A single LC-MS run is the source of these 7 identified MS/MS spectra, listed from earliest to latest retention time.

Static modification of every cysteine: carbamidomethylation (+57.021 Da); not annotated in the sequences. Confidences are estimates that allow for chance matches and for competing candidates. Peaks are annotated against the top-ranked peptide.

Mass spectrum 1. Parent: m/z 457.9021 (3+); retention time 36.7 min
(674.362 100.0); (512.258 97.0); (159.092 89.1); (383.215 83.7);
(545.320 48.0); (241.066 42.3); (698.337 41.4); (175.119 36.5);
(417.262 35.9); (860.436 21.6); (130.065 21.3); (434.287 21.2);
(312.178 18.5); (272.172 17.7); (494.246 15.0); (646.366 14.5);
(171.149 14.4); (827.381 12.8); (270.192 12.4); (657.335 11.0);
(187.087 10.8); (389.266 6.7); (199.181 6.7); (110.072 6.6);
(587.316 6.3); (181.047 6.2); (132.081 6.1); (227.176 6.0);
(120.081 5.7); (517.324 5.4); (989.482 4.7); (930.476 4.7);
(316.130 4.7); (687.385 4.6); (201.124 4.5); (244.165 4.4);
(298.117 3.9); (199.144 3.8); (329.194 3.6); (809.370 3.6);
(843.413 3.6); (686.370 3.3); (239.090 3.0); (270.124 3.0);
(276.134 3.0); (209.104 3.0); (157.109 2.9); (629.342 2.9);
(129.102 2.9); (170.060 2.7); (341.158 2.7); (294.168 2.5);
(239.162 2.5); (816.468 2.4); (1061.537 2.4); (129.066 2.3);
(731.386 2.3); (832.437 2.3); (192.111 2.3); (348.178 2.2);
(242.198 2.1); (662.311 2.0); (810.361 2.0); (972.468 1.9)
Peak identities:
ion	m/z
y1 +R	175.119
y2 +H	312.178
y3 +A	383.215
y3²⁺	192.111
y4 +E	512.258
y5 +W	698.337
y6 +E	827.381
b2 +RL	270.192
b3 +F	417.262
b4 +Q	545.320
b5 +E	674.362
b6 +W	860.436
b7 +E	989.482
y1-H2O	157.109
y2-H2O	294.168
y4-H2O	494.246
y5-NH3²⁺	341.158
y6-H2O	809.370
y6-NH3	810.361
b5-NH3	657.335
b6-NH3	843.413
a2	242.198
a3	389.266
a4	517.324
a5	646.366
internal AH	209.104
internal FQ	276.134
internal EW-H2O	298.117
internal EW	316.130
imm(H)	110.072
imm(F)	120.081
imm(W)	159.092
Proposed peptides:
1. RLFQEWEAHR	0.99
Elemental formula: C62H90N20O16
Share of listed intensity explained: 76%

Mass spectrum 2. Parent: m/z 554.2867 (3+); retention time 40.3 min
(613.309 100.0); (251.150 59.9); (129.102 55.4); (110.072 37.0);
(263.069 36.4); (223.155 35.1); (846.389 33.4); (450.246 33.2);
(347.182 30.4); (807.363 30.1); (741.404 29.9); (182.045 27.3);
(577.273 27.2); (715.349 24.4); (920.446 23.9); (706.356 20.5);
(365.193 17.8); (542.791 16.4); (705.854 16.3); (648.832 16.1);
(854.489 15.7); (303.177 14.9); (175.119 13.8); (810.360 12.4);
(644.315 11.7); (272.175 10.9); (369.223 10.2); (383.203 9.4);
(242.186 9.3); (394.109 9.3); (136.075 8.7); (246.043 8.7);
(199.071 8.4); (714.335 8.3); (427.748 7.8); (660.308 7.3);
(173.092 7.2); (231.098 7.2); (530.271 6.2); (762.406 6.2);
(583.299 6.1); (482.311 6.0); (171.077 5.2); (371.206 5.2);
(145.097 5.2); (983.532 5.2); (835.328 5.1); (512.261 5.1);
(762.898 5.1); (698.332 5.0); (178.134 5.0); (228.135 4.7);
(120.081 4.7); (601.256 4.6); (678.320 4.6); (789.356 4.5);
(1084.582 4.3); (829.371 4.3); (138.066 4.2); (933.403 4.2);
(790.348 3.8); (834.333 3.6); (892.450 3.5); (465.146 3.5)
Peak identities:
ion	m/z
y5	613.309
y6 +K	741.404
y6²⁺	371.206
y7 +L	854.489
y7²⁺	427.748
y8 +E	983.532
y9 +T	1084.582
y9²⁺	542.791
y11²⁺ +PD	648.832
y12²⁺ +N	705.854
b2 +HL	251.150
b3 +N	365.193
b5 +PD	577.273
b6 +T	678.320
b7 +E	807.363
b8 +L	920.446
b3-H2O	347.182
b6-H2O	660.308
b7-H2O	789.356
a2	223.155
a8	892.450
internal LN	228.135
internal TE	231.098
internal LK	242.186
imm(H)	110.072
imm(F)	120.081
imm(Y)	136.075
y12²⁺ isotope	706.356
Proposed peptides:
1. HLNPDTELKRYFGA	0.98
Elemental formula: C75H113N21O22
Share of listed intensity explained: 57%
Likely interfering peptide: DMM[+15.9949]ANFHLN, charge 2, m/z 554.73; its peaks: y3 383.203, b3 394.109, b4 465.146, y4 530.271, y5 644.315, y6 715.349

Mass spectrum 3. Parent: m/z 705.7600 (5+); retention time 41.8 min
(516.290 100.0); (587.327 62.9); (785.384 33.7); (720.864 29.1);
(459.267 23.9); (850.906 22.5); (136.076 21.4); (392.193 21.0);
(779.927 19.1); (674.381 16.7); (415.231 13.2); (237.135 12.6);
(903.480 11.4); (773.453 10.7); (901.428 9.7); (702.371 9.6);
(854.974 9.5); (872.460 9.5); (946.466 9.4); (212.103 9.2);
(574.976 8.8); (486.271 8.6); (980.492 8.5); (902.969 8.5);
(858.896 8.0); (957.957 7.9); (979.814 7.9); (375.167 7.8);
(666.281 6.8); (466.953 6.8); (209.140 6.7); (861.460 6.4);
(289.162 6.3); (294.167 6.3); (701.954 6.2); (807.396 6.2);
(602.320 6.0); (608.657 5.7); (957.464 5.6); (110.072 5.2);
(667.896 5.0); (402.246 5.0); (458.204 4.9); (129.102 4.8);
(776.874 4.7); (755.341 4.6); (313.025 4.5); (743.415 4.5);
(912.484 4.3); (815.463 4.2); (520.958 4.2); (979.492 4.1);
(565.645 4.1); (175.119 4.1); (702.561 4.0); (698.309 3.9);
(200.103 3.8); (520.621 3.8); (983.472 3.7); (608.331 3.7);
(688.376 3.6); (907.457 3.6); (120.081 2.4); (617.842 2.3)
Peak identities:
ion	m/z
y1 +R	175.119
y2 +N	289.162
y3 +L	402.246
y4 +G	459.267
y5 +G	516.290
y6 +A	587.327
y6²⁺	294.167
y8 +GV	743.415
y9 +E	872.460
y14²⁺	720.864
y15²⁺ +E	785.384
y16²⁺ +M[+15.9949]	858.896
y15-NH3²⁺	776.874
internal PN	212.103
internal PNY	375.167
imm(F)	120.081
imm(Y)	136.076
Proposed peptides:
1. GNTIALFFRSLLPNYTM[+15.9949]EGERPEEGVAGGLNR	0.90
Elemental formula: C154H242N44O49S
Share of listed intensity explained: 49%

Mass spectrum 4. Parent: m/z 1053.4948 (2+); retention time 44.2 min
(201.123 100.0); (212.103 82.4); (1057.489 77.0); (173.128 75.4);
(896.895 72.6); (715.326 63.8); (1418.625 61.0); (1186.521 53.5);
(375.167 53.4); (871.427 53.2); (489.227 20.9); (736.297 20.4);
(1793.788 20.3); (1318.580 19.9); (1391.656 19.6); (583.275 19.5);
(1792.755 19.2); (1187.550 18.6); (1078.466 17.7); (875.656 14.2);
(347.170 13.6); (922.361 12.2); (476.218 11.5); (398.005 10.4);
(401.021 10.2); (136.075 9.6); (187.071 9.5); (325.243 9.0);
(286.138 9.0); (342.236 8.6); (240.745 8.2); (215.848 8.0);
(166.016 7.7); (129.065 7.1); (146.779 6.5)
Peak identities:
ion	m/z
y6	489.227
y8 +PE	715.326
y9 +R	871.427
y11 +GE	1057.489
y12 +E	1186.521
y14 +TM	1418.625
y17 +PNY	1792.755
y17²⁺	896.895
b2 +SL	201.123
b12	1391.656
a2	173.128
internal AG	129.065
internal EG	187.071
internal PN	212.103
internal EGV	286.138
internal PNY	375.167
internal PEEGVA	583.275
internal PNYTME	736.297
imm(Y)	136.075
Proposed peptides:
1. SLLPNYTMEGERPEEGVAGG	0.90
Elemental formula: C89H140N24O33S
Share of listed intensity explained: 81%

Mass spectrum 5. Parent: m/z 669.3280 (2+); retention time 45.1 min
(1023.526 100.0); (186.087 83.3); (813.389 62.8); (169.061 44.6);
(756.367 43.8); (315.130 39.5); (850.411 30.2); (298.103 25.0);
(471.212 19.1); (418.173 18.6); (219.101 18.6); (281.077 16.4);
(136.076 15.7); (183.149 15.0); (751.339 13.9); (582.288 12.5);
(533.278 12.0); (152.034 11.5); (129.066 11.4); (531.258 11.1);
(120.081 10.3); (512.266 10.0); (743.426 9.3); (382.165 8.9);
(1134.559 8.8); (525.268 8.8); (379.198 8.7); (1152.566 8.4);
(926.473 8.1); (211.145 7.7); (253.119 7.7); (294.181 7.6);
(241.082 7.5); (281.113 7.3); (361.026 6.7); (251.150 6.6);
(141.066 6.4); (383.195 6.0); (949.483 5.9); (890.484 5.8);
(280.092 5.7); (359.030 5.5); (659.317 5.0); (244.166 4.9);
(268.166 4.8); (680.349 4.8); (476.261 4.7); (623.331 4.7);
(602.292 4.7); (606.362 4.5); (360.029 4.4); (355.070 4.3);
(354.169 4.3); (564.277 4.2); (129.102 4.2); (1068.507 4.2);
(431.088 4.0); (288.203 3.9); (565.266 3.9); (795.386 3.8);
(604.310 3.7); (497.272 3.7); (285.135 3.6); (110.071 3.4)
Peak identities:
ion	m/z
y2 +FD	281.113
y3 +H	418.173
y4 +L	531.258
y5 +A	602.292
y6 +G	659.317
y7 +P	756.367
y8 +G	813.389
y9 +L	926.473
y10 +P	1023.526
y10²⁺	512.266
y11 +E	1152.566
b2 +GQ	186.087
b3 +E	315.130
b5 +PL	525.268
b6 +G	582.288
y8-H2O	795.386
y11-H2O	1134.559
b2-NH3	169.061
b3-NH3	298.103
b6-H2O	564.277
b6-NH3	565.266
a5	497.272
internal GA	129.066
internal PL-CO	183.149
internal PL	211.145
internal LH	251.150
internal PLG	268.166
internal HF	285.135
internal PGALH	476.261
internal PGALHF	623.331
imm(H)	110.071
imm(F)	120.081
Proposed peptides:
1. GQEPLGPGALHFD	0.99
Elemental formula: C60H88N16O19
Share of listed intensity explained: 68%

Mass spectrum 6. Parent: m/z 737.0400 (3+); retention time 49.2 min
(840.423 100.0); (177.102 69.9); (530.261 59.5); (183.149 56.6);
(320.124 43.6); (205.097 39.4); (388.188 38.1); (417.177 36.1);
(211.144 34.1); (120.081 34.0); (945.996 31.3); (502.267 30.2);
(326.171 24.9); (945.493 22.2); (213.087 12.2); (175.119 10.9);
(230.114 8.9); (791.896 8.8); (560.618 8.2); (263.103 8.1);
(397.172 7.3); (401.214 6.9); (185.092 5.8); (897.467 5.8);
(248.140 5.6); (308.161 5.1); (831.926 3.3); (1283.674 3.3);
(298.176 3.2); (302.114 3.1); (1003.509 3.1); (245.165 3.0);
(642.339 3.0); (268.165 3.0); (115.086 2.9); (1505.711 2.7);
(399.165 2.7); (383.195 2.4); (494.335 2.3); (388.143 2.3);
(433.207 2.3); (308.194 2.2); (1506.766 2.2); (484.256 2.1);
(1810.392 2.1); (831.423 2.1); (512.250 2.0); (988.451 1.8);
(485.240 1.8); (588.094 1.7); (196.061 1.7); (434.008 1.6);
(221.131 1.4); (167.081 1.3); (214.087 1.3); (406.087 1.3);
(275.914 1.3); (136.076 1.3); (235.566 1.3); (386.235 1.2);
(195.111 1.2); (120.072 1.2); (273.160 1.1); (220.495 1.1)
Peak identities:
ion	m/z
y1 +R	175.119
y3 +PE	401.214
y10	1283.674
y10²⁺	642.339
y13²⁺ +PSD	791.896
y14²⁺ +P	840.423
y16²⁺ +PL	945.493
b2 +GF	205.097
b3 +D	320.124
b4 +P	417.177
b5 +L	530.261
y14-H2O²⁺	831.423
b3-H2O	302.114
b4-H2O	399.165
b5-H2O	512.250
a2	177.102
a5	502.267
internal PS-H2O	167.081
internal PL-CO	183.149
internal PS	185.092
internal PP	195.111
internal PL	211.144
internal DP	213.087
internal FD	263.103
internal PLP	308.194
internal DPL	326.171
internal PPSD	397.172
imm(F)	120.081
imm(Y)	136.076
y14-H2O²⁺ isotope	831.926
y16²⁺ isotope	945.996
Proposed peptides:
1. GFDPLPPSDTIYSYVRPER	0.90
Elemental formula: C101H149N25O31
Share of listed intensity explained: 84%

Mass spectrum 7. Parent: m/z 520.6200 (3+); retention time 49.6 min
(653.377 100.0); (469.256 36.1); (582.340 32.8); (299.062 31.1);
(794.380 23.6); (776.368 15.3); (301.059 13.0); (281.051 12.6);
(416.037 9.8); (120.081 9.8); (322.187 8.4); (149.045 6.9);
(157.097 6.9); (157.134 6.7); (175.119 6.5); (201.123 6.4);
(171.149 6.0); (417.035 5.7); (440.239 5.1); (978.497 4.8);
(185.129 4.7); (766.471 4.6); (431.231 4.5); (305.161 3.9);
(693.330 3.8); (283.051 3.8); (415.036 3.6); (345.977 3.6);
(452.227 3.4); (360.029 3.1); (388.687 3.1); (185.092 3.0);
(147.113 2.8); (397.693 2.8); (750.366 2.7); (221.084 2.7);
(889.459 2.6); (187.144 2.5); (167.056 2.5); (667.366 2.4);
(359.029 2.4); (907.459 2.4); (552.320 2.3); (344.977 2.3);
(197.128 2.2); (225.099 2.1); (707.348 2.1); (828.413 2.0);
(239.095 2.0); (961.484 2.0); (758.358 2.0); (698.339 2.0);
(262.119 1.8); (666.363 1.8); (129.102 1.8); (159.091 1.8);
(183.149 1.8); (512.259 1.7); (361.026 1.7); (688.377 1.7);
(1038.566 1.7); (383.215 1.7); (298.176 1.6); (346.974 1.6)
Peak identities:
ion	m/z
y1 +R	175.119
y2 +F	322.187
y3 +F	469.256
y4 +L	582.340
y5 +A	653.377
y9	1038.566
y12²⁺ +ISH	688.377
b2 +SP	185.092
b3 +I	298.176
b7	693.330
b8 +T	794.380
b8²⁺	397.693
b9 +I	907.459
b10 +A	978.497
y2-NH3	305.161
y3-NH3	452.227
b8-H2O	776.368
b8-H2O²⁺	388.687
b9-H2O	889.459
a2	157.097
internal IA-CO	157.134
internal IA	185.129
internal IS	201.123
internal SH	225.099
imm(F)	120.081
Proposed peptides:
1. SPISHGNTIALFFR	0.90
Elemental formula: C72H110N20O19
Share of listed intensity explained: 64%

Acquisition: In terms of species, the sample is from Homo sapiens. Fragmentation mode: HCD.